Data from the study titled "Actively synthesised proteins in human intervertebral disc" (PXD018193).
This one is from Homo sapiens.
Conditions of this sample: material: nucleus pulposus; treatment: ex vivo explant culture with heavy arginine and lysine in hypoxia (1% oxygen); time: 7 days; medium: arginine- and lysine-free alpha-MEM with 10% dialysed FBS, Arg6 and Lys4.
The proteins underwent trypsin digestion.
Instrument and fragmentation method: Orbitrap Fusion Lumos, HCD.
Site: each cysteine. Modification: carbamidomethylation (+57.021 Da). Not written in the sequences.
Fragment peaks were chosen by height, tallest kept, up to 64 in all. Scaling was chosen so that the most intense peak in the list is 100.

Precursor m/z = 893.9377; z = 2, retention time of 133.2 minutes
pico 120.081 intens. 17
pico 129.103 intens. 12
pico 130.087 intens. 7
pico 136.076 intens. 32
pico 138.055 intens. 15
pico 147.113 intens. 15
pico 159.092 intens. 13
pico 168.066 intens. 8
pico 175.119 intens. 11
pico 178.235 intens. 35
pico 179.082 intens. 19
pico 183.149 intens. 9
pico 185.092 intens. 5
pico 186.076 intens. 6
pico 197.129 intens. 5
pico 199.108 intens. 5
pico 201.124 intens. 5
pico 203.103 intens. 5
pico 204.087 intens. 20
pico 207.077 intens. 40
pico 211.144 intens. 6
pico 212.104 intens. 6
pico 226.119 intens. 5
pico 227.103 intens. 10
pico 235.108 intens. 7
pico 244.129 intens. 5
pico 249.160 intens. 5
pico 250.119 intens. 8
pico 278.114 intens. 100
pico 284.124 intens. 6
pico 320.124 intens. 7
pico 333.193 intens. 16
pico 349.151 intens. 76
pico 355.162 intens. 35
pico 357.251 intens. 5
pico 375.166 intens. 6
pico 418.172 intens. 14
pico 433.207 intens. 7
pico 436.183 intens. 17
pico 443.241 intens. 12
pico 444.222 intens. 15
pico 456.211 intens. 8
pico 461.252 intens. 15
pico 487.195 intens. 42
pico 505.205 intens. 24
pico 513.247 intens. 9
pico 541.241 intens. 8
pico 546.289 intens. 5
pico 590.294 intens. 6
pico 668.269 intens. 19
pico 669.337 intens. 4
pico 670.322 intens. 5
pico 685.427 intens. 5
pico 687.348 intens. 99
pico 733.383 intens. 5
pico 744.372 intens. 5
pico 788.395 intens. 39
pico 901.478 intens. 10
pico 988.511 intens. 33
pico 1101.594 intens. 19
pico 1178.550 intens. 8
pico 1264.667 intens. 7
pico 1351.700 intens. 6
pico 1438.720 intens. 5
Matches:
* (+43.01)-YAASSYLSLTPEQWK (0.90)
Modifications: carbamylation on the N-terminus; Chemical formula: C82H119N19O26; Bonds covered: 14 of 14; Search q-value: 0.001; Residues whose order the peaks leave open: none
Annotated peaks:
129.103: y1-H2O
130.087: y1-NH3
136.076: Y immonium
147.113: y1
159.092: W immonium
179.082: a1
199.108: internal TP
201.124: internal LS
207.077: b1
227.103: internal PE
250.119: a2
278.114: b2
333.193: y2
349.151: b3
355.162: internal PEQ
418.172: b4-H2O
436.183: b4
443.241: y3-H2O
444.222: y3-NH3
456.211: internal TPEQ
461.252: y3
505.205: b5-H2O
541.241: internal PEQW
590.294: y4
668.269: b6-H2O
669.337: y5-H2O
670.322: y5-NH3
687.348: y5
788.395: y6
901.478: y7
988.511: y8
1101.594: y9
1264.667: y10
1351.700: y11
1438.720: y12